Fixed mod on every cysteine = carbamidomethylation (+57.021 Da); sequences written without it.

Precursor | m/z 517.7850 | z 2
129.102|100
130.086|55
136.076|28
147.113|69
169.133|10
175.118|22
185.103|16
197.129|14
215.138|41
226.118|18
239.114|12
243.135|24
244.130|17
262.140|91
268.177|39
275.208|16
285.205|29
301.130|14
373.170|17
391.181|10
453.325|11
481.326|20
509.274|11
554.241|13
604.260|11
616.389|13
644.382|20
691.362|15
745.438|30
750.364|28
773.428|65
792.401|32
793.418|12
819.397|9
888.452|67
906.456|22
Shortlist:
1) KRPVYEDK, confident, 99%
PTMs: none; Formula: C46H75N13O14; Calculated mass: 1033.5556 Da; Error: -0.2 ppm; Matched intensity: 77%; Cleavages seen: 6 of 7; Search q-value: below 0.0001; Residues whose order the peaks leave open: P3-V4
Interpreted peaks: y1-H2O at 129.102; y1-NH3 at 130.086; immonium Y at 136.076; y1 at 147.113; int(PV-CO) at 169.133; int(PV) at 197.129; y2-H2O at 244.130; y2 at 262.140; b2-NH3 at 268.177; b2 at 285.205; y3-H2O at 373.170; y3 at 391.181; a4 at 453.325; b4 at 481.326; precursor-NH3++ at 509.274; y4 at 554.241; int(PVYED) at 604.260; a5 at 616.389; b5 at 644.382; a6 at 745.438; y6 at 750.364; b6 at 773.428; b7 at 888.452; y7 at 906.456

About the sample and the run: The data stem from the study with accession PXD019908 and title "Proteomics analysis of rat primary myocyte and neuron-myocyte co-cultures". This sample is of Rattus norvegicus origin. Proteins were subjected to digestion with trypsin. Data were collected on Q Exactive.